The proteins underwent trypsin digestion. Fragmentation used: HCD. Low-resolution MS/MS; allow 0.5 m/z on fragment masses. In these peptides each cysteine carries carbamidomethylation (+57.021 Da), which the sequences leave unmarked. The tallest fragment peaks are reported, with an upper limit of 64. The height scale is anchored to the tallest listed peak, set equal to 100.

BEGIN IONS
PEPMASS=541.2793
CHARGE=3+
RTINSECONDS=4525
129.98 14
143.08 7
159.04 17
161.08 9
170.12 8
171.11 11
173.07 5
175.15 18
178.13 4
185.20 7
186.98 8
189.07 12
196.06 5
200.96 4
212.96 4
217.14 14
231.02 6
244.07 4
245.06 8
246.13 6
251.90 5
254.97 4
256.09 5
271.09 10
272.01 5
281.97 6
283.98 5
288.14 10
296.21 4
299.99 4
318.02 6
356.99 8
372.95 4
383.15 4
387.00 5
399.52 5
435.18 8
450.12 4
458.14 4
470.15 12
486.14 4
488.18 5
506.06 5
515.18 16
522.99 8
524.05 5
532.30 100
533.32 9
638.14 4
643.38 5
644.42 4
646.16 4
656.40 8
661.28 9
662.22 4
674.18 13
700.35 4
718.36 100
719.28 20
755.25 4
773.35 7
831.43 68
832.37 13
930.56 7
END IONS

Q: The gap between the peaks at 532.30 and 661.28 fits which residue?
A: The interval measures 128.98 and matches glutamate (E), residue mass 129.04.

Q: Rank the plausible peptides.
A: TSTESWVLGEPFLR, probability 0.99

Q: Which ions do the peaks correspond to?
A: 159.04 = imm W, 161.08 = a2+, 171.11 = b2-H2O+, 175.15 = y1+, 189.07 = b2+, 271.09 = y2-NH3+, 288.14 = y2+, 435.18 = y3+, 488.18 = b5-H2O+, 515.18 = y4-NH3+, 532.30 = y4+, 533.32 = y4+ isotope, 643.38 = y5-H2O+, 661.28 = y5+, 662.22 = y5+ isotope, 674.18 = b6-H2O+, 700.35 = y6-H2O+, 718.36 = y6+, 719.28 = y6+ isotope, 773.35 = b7-H2O+, 831.43 = y7+, 832.37 = y7+ isotope, 930.56 = y8+

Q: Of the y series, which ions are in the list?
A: y1, y2, y3, y4, y5, y6, y7 and y8.

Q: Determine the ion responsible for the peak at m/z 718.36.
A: The identity of the m/z 718.36 peak is y6+: the last 6 residues (GEPFLR), charge 1+.